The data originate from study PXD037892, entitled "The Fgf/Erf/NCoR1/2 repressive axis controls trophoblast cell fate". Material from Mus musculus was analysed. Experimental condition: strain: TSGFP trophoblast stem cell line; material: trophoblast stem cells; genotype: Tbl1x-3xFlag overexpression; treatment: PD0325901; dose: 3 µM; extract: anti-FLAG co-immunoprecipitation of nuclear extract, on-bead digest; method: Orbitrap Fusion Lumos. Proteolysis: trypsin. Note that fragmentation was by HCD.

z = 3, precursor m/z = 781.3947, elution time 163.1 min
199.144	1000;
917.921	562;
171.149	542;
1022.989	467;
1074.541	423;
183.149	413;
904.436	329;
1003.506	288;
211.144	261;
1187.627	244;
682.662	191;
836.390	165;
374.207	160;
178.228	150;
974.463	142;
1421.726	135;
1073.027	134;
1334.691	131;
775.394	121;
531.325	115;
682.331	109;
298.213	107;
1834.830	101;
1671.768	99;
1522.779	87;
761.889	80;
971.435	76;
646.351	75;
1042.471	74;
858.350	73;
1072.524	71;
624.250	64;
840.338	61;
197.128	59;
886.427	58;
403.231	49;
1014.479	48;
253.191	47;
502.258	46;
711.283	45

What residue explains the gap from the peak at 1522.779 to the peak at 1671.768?
The peaks are 148.989 apart, matching cysteine (C) with methylthio (MMTS) blocking with residue mass 148.997.

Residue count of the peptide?
20 residues in total.

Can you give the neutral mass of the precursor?
The expression (m/z − 1.00728) × 3 evaluates to 2341.162 Da.

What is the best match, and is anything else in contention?
VVVPIYC(+45.99)TSFLAVEEDKQQK
Match confidence: almost certain

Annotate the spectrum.
a2	171.149
PI-CO internal	183.149
VP internal	197.128
b2	199.144
PI internal	211.144
b3	298.213
PIY internal	374.207
y3	403.231
y8^2	502.258
y4	531.325
PIYC(+45.99)T internal	624.250
y5	646.351
y17^3	682.331
y17^3 iso1	682.662
PIYC(+45.99)TS internal	711.283
y13^2	761.889
y6	775.394
y14^2	836.390
y7-H2O	886.427
y7	904.436
y15^2	917.921
y16^2	974.463
y8	1003.506
y17-NH3^2	1014.479
y17^2	1022.989
y18^2	1072.524
y18^2 iso1	1073.027
y9	1074.541
y10	1187.627
y11	1334.691
y12	1421.726
y13	1522.779
y14	1671.768
y15	1834.830